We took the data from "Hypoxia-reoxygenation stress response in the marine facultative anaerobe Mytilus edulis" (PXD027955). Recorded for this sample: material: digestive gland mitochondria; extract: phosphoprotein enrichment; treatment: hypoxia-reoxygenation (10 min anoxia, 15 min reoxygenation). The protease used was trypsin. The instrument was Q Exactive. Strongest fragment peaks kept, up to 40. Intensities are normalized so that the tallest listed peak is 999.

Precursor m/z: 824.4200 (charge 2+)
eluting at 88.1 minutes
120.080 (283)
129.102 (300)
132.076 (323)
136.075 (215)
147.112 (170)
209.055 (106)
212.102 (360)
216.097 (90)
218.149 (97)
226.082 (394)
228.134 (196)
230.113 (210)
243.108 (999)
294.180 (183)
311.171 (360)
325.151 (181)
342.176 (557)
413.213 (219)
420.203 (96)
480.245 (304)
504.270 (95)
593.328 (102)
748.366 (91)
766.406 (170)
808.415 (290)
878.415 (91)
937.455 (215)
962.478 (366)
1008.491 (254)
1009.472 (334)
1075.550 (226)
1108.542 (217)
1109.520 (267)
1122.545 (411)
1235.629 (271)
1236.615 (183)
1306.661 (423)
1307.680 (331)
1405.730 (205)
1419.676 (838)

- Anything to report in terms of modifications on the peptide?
  No modification to report.

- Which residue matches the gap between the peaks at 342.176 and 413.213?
  Here the gap is 71.037, a match for alanine (A) with its residue mass of 71.037.

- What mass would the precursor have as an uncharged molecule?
  1646.825 Da. Working: subtract the proton mass 1.00728 from the m/z, then multiply by 2.

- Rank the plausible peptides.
  NQVALNAENTIFDAK
Chance of being right: 99%
Competing matches: none

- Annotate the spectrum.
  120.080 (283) immonium F
129.102 (300) y1-H2O+
132.076 (323) none
136.075 (215) none
147.112 (170) y1+
209.055 (106) none
212.102 (360) none
216.097 (90) internal NT
218.149 (97) y2+
226.082 (394) b2-NH3+
228.134 (196) internal QV
230.113 (210) none
243.108 (999) b2+
294.180 (183) none
311.171 (360) none
325.151 (181) b3-NH3+
342.176 (557) b3+
413.213 (219) b4+
420.203 (96) none
480.245 (304) y4+
504.270 (95) none
593.328 (102) y5+
748.366 (91) none
766.406 (170) none
808.415 (290) y7+
878.415 (91) none
937.455 (215) y8+
962.478 (366) none
1008.491 (254) y9+
1009.472 (334) none
1075.550 (226) none
1108.542 (217) none
1109.520 (267) none
1122.545 (411) y10+
1235.629 (271) y11+
1236.615 (183) none
1306.661 (423) y12+
1307.680 (331) none
1405.730 (205) y13+
1419.676 (838) none

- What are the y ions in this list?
  y1, y2, y4, y5, y7, y8, y9, y10, y11, y12 and y13.

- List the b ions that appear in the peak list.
  b2, b3 and b4.

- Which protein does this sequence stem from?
  HSPA1s (MEDL_59874, A0A8S3UQK8), residues 365 to 379 (shared; other genes: 2).